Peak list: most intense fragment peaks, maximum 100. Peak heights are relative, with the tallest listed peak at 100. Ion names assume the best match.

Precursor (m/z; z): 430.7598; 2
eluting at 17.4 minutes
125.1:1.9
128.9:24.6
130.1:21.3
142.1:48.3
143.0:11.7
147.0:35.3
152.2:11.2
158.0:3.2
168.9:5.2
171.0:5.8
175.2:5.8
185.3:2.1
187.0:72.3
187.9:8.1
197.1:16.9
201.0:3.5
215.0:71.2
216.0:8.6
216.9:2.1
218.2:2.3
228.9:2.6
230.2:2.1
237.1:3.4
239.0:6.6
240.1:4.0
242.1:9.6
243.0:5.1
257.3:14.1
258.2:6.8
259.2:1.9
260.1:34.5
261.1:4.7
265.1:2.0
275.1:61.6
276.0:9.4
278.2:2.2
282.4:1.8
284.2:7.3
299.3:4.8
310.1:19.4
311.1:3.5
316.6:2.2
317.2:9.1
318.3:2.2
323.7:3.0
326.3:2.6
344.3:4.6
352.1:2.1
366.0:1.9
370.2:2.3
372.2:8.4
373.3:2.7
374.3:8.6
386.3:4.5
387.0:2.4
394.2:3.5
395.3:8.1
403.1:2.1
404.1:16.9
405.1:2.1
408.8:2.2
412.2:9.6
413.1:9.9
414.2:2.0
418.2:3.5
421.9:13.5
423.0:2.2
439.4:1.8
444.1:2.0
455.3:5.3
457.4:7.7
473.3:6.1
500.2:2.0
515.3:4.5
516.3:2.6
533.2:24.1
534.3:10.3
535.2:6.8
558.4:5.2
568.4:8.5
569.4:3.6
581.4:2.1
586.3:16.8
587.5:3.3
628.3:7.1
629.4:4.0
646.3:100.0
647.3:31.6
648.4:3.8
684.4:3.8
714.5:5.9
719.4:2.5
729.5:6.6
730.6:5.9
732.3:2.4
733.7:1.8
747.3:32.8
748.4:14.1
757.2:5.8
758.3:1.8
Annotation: y(5) 646.3, a(2) 187.0, b(2) 215.0, y(2) 275.1, y(1) 147.0, y(6) 747.3, y(5) isotope 647.3, y(4) 533.2, b(3)-H2O 310.1, y(3) 404.1, b(2)-H2O 197.1, b(5) 586.3, y(6) isotope 748.4, precursor-H2O 2+ 421.9, y(4) isotope 534.3, y(6) 2+ 374.3, y(5)-H2O 628.3, b(5) isotope 587.5, y(3) isotope 405.1
Possible identities:
  ITLEEKK (99%)
Molecular formula: C38H69N9O13 | Theoretical neutral mass: 859.5015 Da | Intensity explained: 53% | Precursor neutral mass: 859.505 Da

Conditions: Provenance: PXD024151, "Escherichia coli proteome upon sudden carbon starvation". Organism: Escherichia coli. The protein sample was treated with trypsin for digestion. The spectra come from LTQ Orbitrap Elite, and fragmentation was by CID. MS2 resolution: low (0.5 m/z tolerance).